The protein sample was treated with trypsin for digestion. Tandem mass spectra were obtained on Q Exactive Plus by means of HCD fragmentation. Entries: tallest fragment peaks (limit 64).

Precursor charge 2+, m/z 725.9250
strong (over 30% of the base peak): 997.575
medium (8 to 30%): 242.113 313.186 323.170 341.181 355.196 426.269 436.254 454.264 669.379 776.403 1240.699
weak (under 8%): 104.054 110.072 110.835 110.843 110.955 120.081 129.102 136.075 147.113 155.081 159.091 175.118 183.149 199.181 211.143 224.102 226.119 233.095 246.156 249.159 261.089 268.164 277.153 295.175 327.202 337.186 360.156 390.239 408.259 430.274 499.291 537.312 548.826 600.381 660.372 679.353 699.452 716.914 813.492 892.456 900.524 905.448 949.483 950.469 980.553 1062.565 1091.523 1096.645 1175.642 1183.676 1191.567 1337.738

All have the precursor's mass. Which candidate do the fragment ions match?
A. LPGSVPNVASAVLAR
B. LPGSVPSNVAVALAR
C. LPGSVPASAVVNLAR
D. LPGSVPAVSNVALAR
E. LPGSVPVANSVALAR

B. b and y ions matched in the spectrum: 15 for A, 19 for B, 15 for C, 16 for D and 16 for E.

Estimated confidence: 99%
Fragment annotation: y1 = 175.118; y2 = 246.156; y4 = 430.274; y6 = 600.381; y7 = 699.452; y8 = 813.492; y9 = 900.524; y10 = 997.575; y10^2 = 499.291; y11 = 1096.645; y11^2 = 548.826; y12 = 1183.676; y13 = 1240.699; y14 = 1337.738; y14^2 = 669.379; b2 = 211.143; b3 = 268.164; b4 = 355.196; b5 = 454.264; y10-NH3 = 980.553; y14-H2O^2 = 660.372; b4-H2O = 337.186; b5-H2O = 436.254; a2 = 183.149; a4 = 327.202; a5 = 426.269; precursor-H2O^2 = 716.914; int PG = 155.081; int PGS-H2O = 224.102; int PGS = 242.113; int PGSV = 341.181